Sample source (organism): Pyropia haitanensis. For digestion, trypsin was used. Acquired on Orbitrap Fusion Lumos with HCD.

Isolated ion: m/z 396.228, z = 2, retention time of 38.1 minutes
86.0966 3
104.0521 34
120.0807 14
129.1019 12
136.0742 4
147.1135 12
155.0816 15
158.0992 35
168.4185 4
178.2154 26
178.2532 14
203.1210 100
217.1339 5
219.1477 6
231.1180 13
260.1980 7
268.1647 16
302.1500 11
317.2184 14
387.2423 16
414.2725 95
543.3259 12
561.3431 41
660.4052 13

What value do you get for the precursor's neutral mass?
M = (m/z − 1.00728) × 2 = 790.441 Da.

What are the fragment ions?
147.11 [y1+ +K]; 260.20 [y2+ +L]; 317.22 [y3+ +G]; 414.27 [y4+ +P]; 561.34 [y5+ +F]; 660.41 [y6+ +V]; 231.12 [b2+ +MV]; 129.10 [y1-H2O+]; 203.12 [a2+]; 155.08 [internal-PG]; 268.16 [internal-PGL]; 302.15 [internal-FPG]; 86.10 [immonium L/I]; 104.05 [immonium M]; 120.08 [immonium F]

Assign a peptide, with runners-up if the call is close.
MVFPGLK
Match confidence: almost certain, 99%